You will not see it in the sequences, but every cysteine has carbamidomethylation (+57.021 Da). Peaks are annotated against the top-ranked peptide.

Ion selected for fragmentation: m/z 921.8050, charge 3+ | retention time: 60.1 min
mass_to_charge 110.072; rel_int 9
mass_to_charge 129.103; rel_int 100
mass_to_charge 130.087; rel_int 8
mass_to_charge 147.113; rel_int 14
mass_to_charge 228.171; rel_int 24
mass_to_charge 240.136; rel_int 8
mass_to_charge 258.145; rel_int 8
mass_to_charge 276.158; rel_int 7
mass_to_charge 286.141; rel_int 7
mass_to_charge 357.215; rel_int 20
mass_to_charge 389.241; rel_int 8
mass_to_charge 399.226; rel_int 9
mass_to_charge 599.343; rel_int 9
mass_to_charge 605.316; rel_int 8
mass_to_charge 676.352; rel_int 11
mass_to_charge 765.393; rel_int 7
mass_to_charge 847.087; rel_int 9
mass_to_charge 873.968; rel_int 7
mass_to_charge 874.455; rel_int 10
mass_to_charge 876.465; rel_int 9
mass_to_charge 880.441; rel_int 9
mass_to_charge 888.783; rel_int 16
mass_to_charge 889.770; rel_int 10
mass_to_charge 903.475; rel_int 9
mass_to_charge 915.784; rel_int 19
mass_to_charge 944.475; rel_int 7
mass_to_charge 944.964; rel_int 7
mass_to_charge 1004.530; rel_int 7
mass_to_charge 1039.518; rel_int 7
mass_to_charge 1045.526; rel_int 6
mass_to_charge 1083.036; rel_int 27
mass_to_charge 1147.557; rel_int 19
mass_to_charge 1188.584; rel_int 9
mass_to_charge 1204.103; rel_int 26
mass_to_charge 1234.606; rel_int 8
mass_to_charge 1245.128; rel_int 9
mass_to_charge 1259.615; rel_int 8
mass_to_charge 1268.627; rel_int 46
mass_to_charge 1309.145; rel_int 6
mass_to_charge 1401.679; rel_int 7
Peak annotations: 147.113 y1 | 276.158 y2 | 389.241 y3 | 605.316 y5 | 676.352 y6 | 876.465 y8 | 1004.530 y9 | 873.968 y15(2+) | 1039.518 y18(2+) | 1083.036 y19(2+) | 1147.557 y20(2+) | 1204.103 y21(2+) | 1268.627 y22(2+) | 888.783 y23(3+) | 228.171 b2 | 357.215 b3 | 599.343 b5 | 1401.679 b12 | 765.393 b13(2+) | 880.441 b15(2+) | 944.475 b16(2+) | 1309.145 b23(2+) | 129.103 y1-H2O | 130.087 y1-NH3 | 258.145 y2-H2O | 1259.615 y22-H2O(2+)
Putative peptide: VKELESSEDRLDKTEQSLASELEK (99%)
Calculated mass: 2762.3822 Da; Error: +4.0 ppm; Intensity explained: 77%; Precursor neutral mass: 2762.393 Da

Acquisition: The sample comes from Homo sapiens. Experimental condition: extract: whole proteome; method: triplex SILAC (light/medium/heavy), basic reversed-phase fractionation, Q Exactive; silac mix: light DMSO, medium lenalidomide 1 uM, heavy lenalidomide 10 uM; fraction: 12. Cleaved with trypsin. Fragmentation | HCD.